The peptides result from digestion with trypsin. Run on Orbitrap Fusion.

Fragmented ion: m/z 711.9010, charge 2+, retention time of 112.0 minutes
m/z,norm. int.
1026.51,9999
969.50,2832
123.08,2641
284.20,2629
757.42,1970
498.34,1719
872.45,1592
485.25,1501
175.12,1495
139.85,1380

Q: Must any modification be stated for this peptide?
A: Nope.

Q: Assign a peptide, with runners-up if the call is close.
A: {"LGLLGPDGSDLPLR": 0.99}

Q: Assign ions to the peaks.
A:
175.12 → y1
498.34 → y4
757.42 → y7
872.45 → y8
969.50 → y9
485.25 → y9++
1026.51 → y10
284.20 → b3